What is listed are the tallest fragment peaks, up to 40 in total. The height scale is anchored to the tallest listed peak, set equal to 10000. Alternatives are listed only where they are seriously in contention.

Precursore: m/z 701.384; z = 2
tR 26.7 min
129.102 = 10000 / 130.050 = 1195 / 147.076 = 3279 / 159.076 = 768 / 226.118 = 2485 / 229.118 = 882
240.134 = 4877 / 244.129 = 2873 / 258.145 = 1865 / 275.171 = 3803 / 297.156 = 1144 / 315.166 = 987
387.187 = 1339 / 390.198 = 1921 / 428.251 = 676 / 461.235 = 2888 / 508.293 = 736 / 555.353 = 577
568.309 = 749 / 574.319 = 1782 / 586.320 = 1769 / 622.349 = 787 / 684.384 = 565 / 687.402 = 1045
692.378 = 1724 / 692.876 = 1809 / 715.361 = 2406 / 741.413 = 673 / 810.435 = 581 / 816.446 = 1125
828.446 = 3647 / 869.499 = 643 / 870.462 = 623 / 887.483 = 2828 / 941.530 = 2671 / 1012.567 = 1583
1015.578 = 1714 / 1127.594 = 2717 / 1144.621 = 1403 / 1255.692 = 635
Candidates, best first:
1. GTVEKAEIIADKQ [confident]
Modifications: none
Formula: C60H104N16O22
Calculated monoisotopic mass: 1400.7511 Da
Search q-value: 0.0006
Protein's organism: Homo sapiens
Measured neutral mass: 1400.753 Da
Peak annotations:
129.102 = 10000 = ? / 130.050 = 1195 = y_1-NH3 / 147.076 = 3279 = y_1 / 159.076 = 768 = b_2 / 226.118 = 2485 = ? / 229.118 = 882 = internal VE
240.134 = 4877 = b_3-H2O / 244.129 = 2873 = internal DK / 258.145 = 1865 = b_3 / 275.171 = 3803 = y_2 / 297.156 = 1144 = ? / 315.166 = 987 = internal ADK
387.187 = 1339 = b_4 / 390.198 = 1921 = y_3 / 428.251 = 676 = internal VEKA / 461.235 = 2888 = y_4 / 508.293 = 736 = y_9++ / 555.353 = 577 = ?
568.309 = 749 = b_6-H2O / 574.319 = 1782 = y_5 / 586.320 = 1769 = b_6 / 622.349 = 787 = y_11++ / 684.384 = 565 = ? / 687.402 = 1045 = y_6
692.378 = 1724 = prec-H2O++ / 692.876 = 1809 = prec-NH3++ / 715.361 = 2406 = b_7 / 741.413 = 673 = ? / 810.435 = 581 = b_8-H2O / 816.446 = 1125 = y_7
828.446 = 3647 = b_8 / 869.499 = 643 = ? / 870.462 = 623 = y_8-NH3 / 887.483 = 2828 = y_8 / 941.530 = 2671 = b_9 / 1012.567 = 1583 = b_10
1015.578 = 1714 = y_9 / 1127.594 = 2717 = b_11 / 1144.621 = 1403 = y_10 / 1255.692 = 635 = b_12

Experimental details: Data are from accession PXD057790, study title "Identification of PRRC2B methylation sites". The sample is from Homo sapiens. Sample details: strain: HEK 293T; extract: chymotrypsin digest. The peptides result from digestion with chymotrypsin. Spectra from Q Exactive, fragmentation method HCD.